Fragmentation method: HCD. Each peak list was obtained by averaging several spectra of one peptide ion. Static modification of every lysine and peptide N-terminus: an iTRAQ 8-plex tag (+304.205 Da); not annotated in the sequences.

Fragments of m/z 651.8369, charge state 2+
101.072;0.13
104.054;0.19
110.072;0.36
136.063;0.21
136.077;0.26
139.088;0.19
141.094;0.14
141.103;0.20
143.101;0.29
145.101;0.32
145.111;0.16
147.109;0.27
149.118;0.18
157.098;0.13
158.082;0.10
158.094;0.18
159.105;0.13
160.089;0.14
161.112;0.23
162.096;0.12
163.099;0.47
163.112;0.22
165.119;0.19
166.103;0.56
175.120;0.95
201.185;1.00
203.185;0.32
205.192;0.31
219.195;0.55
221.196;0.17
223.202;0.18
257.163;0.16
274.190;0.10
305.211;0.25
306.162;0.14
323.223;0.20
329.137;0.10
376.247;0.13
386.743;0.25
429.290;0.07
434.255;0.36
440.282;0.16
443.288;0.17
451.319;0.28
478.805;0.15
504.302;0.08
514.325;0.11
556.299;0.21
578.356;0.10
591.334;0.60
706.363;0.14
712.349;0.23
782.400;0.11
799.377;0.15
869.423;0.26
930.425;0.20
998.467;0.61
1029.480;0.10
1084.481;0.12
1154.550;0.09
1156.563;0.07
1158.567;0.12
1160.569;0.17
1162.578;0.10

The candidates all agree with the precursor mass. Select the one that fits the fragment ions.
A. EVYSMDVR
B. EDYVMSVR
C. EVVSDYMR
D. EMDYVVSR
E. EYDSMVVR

Answer: E (EYDSMVVR).

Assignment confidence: 99%
Peaks accounted for:
m/z 104.054: Imm-M
m/z 136.077: Imm-Y
m/z 158.094: y1-NH3
m/z 175.120: y1
m/z 257.163: y2-NH3
m/z 274.190: y2
m/z 305.211: cleaved tag
m/z 434.255: b1
m/z 504.302: y4
m/z 591.334: y5
m/z 706.363: y6
m/z 712.349: b3
m/z 799.377: b4
m/z 869.423: y7
m/z 930.425: b5
m/z 1029.480: b6